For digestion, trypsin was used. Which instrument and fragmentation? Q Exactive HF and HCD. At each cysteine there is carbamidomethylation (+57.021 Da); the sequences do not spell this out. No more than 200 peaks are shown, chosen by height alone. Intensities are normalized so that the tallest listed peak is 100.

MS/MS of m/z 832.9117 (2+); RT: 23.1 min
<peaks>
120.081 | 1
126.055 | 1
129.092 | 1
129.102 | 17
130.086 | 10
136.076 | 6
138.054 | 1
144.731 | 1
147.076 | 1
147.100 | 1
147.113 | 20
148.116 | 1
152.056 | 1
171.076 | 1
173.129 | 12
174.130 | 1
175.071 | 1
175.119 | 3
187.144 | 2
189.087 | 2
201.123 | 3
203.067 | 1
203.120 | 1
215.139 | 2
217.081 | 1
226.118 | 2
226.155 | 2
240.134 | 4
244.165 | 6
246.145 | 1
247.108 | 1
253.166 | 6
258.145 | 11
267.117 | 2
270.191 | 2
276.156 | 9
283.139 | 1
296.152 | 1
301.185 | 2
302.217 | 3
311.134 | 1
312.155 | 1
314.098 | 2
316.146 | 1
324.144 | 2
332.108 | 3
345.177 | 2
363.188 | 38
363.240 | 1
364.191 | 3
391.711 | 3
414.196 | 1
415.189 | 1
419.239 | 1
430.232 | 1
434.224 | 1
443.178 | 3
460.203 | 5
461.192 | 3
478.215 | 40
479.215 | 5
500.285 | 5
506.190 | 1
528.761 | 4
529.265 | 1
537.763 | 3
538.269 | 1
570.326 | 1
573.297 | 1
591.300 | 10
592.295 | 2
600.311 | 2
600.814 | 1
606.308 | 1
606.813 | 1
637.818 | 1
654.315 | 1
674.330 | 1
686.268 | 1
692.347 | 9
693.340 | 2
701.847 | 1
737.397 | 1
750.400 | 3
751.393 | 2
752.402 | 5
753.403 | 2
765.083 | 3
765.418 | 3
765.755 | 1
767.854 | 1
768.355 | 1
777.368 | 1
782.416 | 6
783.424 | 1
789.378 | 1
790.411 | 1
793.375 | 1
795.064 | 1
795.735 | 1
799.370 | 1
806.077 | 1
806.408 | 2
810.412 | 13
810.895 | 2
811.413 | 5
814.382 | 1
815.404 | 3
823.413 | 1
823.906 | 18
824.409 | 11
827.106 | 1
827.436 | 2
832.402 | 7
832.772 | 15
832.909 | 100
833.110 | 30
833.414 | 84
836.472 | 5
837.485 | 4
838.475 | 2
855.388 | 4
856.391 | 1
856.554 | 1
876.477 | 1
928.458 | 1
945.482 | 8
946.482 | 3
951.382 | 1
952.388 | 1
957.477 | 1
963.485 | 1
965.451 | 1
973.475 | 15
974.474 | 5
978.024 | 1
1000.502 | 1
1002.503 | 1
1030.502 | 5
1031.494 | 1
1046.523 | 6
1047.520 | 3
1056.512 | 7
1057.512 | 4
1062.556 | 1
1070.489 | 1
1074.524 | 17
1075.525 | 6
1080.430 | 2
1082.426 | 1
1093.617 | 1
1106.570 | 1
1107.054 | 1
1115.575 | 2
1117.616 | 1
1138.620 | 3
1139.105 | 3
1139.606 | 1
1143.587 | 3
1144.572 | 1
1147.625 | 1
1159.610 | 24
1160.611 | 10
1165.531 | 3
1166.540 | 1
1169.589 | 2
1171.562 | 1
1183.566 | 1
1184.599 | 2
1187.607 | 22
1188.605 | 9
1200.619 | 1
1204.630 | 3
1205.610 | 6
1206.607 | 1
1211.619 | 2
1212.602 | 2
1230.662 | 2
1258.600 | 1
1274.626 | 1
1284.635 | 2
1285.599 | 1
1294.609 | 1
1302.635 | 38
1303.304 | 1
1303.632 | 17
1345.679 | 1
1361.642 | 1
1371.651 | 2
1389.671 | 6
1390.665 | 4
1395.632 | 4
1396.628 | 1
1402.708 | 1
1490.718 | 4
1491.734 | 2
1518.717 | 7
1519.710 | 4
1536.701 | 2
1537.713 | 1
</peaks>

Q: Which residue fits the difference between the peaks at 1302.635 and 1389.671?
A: With a residue mass of 87.032, serine (S) matches the gap of 87.036.

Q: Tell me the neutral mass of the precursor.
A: Evaluating 2 × (m/z − 1.00728) gives 1663.809 Da.

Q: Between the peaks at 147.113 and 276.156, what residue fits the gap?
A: Gap 129.043: glutamate (E), residue mass 129.043.

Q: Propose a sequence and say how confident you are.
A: LRTEGDGVYTLN(-nh3)SEK
Probability: 90%

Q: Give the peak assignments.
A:
832.909 → precursor^2
833.414 → precursor^2 iso1
363.188 → y3
1302.635 → b12
1187.607 → b11-H2O
147.113 → y1
823.906 → precursor-H2O^2
1074.524 → b10-H2O
129.102 → y1-H2O
1303.632 → b12 iso1
973.475 → b9-H2O
810.412 → b8-H2O
824.409 → precursor-H2O^2 iso1
258.145 → y2-H2O
130.086 → y1-NH3
276.156 → y2
1188.605 → b11-H2O iso1
1518.717 → b14
253.166 → b2-NH3
1075.525 → b10-H2O iso1
136.076 → immonium Y
1389.671 → b13
1205.610 → b11
500.285 → b4
811.413 → b8-H2O iso1
460.203 → y4
974.474 → b9-H2O iso1
1395.632 → y13
1519.710 → b14 iso1
1490.718 → a14
1390.665 → b13 iso1
364.191 → y3 iso1
443.178 → y4-NH3
537.763 → b10-H2O^2
1165.531 → y11
270.191 → b2
314.098 → internal-N(-nh3)SE
215.139 → internal-TL
1284.635 → b12-H2O
1491.734 → a14 iso1
1371.651 → b13-H2O
345.177 → y3-H2O
187.144 → internal-TL-CO
189.087 → internal-SE-CO
573.297 → y5
768.355 → y14-NH3^2 iso1
217.081 → internal-SE
767.854 → y14-NH3^2
1166.540 → y11 iso1
674.330 → y6
538.269 → b10-H2O^2 iso1
1206.607 → b11 iso1
1285.599 → b12-NH3
654.315 → b6-H2O
1396.628 → y13 iso1
148.116 → y1 iso1
312.155 → internal-TLN(-nh3)